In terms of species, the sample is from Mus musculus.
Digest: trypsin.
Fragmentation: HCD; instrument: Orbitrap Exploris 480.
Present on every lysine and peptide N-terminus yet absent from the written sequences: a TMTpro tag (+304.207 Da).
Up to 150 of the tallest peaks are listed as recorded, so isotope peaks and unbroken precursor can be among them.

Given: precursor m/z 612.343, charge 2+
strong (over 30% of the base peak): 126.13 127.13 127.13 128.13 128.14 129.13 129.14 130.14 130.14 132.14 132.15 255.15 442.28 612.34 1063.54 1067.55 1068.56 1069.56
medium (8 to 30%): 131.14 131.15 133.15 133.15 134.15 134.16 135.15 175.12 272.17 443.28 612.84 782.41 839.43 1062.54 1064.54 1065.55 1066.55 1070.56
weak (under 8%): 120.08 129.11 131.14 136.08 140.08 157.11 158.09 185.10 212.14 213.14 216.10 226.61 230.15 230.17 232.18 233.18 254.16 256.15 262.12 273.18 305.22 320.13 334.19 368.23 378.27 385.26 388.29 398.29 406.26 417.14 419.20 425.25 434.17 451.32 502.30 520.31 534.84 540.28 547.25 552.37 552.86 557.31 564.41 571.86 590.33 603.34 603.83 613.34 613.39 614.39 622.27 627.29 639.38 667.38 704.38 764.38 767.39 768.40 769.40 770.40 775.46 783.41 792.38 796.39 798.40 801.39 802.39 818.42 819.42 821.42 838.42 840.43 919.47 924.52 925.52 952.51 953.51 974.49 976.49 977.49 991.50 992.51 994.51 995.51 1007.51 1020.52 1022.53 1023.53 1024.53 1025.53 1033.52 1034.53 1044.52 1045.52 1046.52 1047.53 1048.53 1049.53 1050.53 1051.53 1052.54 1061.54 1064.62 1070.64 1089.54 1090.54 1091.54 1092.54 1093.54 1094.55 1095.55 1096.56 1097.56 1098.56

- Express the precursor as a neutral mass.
  The value is 1222.671 Da, the product of (m/z − 1.00728) and 2.

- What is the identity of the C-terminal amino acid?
  Arginine (R).

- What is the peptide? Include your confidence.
  TNFDGLPR
Confidence: firm, 99%

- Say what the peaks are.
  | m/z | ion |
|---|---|
| 120.08 | Imm-F |
| 126.13 | reporter ion |
| 127.13 | reporter ion |
| 127.13 | reporter ion |
| 128.13 | reporter ion |
| 128.14 | reporter ion |
| 129.11 | Imm-R |
| 129.13 | reporter ion |
| 129.14 | reporter ion |
| 130.14 | reporter ion |
| 130.14 | reporter ion |
| 131.14 | reporter ion |
| 131.14 | reporter ion |
| 131.15 | reporter ion |
| 132.14 | reporter ion |
| 132.15 | reporter ion |
| 133.15 | reporter ion |
| 133.15 | reporter ion |
| 134.15 | reporter ion |
| 134.16 | reporter ion |
| 135.15 | reporter ion |
| 157.11 | y1-H2O |
| 158.09 | y1-NH3 |
| 175.12 | y1 |
| 254.16 | y2-H2O |
| 255.15 | y2-NH3 |
| 256.15 | y2-NH3 isotope |
| 262.12 | internal NF |
| 272.17 | y2 |
| 273.18 | y2 isotope |
| 305.22 | cleaved tag |
| 320.13 | internal FDG |
| 368.23 | y3-NH3 |
| 378.27 | a1 |
| 385.26 | y3 |
| 406.26 | b1 |
| 425.25 | y4-NH3 |
| 434.17 | internal NFDG |
| 442.28 | y4 |
| 443.28 | y4 isotope |
| 502.30 | b2-H2O |
| 520.31 | b2 |
| 540.28 | y5-NH3 |
| 557.31 | y5 |
| 603.34 | prec-H2O++ |
| 603.83 | prec-NH3++ |
| 612.34 | prec++ |
| 612.84 | prec++ isotope |
| 613.34 | prec++ 2nd isotope |
| 639.38 | a3 |
| 667.38 | b3 |
| 704.38 | y6 |
| 782.41 | b4 |
| 783.41 | b4 isotope |
| 801.39 | y7-NH3 |
| 802.39 | y7-NH3 isotope |
| 818.42 | y7 |
| 819.42 | y7 isotope |
| 821.42 | b5-H2O |
| 839.43 | b5 |
| 840.43 | b5 isotope |
| 924.52 | a6 |
| 925.52 | a6 isotope |
| 952.51 | b6 |
| 953.51 | b6 isotope |

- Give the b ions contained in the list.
  b1, b2, b3, b4, b5 and b6.

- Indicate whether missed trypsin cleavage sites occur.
  Missed sites: 0.

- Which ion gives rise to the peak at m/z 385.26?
  m/z 385.26 corresponds to y3, i.e. the last 3 residues (LPR), charge 1+.